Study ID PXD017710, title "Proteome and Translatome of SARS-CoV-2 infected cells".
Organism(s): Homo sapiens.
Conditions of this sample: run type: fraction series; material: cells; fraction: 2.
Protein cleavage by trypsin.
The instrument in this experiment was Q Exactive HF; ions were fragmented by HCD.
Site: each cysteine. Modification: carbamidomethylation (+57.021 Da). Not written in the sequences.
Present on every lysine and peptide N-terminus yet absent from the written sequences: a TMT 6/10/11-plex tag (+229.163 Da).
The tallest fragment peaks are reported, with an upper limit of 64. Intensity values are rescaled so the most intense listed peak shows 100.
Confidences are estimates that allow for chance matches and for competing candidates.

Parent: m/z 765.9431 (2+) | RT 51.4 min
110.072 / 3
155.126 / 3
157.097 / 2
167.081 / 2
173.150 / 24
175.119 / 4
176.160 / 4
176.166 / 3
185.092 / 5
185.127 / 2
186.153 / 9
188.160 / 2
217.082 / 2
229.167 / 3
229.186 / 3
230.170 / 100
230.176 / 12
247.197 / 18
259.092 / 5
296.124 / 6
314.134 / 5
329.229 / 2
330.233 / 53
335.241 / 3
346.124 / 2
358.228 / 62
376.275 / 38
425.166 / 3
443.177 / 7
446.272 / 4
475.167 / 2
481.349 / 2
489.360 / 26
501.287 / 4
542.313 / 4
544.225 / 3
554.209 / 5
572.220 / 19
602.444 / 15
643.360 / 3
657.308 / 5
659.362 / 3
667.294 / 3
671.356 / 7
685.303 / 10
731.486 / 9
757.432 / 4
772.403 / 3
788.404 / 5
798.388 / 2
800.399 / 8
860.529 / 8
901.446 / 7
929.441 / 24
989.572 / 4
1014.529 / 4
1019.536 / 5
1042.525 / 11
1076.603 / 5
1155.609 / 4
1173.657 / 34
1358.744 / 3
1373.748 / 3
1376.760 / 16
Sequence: QPSEEEIIK (99%)
PTMs: only the fixed ones
Mass error: +0.6 ppm
Intensity explained: 76%
Bond coverage: 8 of 8
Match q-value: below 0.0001
Protein match: Astrocytic phosphoprotein PEA-15 (PEA15, Q15121)
Position in protein: 114-122
Species: Homo sapiens
Precursor neutral mass: 1529.872 Da
Residues whose order the peaks leave open: none
Peak annotations:
157.097 int(PS-CO)
167.081 int(PS-H2O)
185.092 int(PS)
217.082 int(SE)
230.170 intact tag
259.092 int(EE)
296.124 int(PSE-H2O)
314.134 int(PSE)
330.233 a1
346.124 int(SEE)
358.228 b1
376.275 y1
443.177 int(PSEE)
475.167 int(SEEE)
489.360 y2
542.313 b3
572.220 int(PSEEE)
602.444 y3
643.360 a4
671.356 b4
685.303 int(PSEEEI)
731.486 y4
757.432 parent-NH3++
772.403 a5
800.399 b5
860.529 y5
901.446 a6
929.441 b6
989.572 y6
1014.529 a7
1042.525 b7
1076.603 y7
1155.609 b8
1173.657 y8